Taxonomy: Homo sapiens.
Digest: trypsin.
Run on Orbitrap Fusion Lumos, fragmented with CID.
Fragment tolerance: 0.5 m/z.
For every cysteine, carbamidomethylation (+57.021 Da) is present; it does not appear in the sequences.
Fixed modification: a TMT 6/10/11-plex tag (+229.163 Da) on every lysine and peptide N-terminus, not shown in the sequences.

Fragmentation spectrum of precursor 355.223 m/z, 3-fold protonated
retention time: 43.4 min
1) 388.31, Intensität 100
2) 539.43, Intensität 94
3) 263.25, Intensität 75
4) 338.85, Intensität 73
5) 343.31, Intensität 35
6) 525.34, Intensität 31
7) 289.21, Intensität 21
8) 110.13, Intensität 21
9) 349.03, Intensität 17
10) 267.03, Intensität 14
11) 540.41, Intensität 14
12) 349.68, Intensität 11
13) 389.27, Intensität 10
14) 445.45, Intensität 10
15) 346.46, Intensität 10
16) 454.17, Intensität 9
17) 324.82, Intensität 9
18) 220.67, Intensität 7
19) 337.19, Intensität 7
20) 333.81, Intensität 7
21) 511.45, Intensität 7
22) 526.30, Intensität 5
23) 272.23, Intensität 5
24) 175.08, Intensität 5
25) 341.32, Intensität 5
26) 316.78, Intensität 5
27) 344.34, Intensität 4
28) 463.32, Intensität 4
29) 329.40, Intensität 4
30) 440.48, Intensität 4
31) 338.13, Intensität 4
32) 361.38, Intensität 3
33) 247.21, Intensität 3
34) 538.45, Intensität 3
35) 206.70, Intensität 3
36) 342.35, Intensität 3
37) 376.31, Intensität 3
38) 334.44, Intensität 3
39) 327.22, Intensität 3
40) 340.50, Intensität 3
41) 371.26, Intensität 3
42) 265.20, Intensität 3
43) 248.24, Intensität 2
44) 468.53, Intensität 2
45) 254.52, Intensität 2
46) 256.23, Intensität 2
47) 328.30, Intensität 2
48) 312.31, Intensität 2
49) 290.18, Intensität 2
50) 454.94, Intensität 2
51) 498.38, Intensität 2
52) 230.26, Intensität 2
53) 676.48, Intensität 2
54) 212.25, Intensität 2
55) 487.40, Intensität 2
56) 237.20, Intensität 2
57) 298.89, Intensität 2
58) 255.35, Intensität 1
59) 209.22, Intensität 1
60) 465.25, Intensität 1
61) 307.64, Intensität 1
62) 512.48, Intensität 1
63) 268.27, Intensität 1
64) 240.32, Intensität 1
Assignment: LPVHVNR [0.80]; else IPVHVNR [0.15]
Fragment ions (first sequence): 388.31 = y3, 539.43 = b3, 263.25 = y4++, 338.85 = b4++, 343.31 = b1, 525.34 = y4, 289.21 = y2, 110.13 = Imm-H, 540.41 = b3 13C, 389.27 = y3 13C, 445.45 = b6++, 511.45 = a3, 526.30 = y4 13C, 272.23 = y2-NH3, 175.08 = y1, 440.48 = b2, 361.38 = y6++, 371.26 = y3-NH3, 676.48 = b4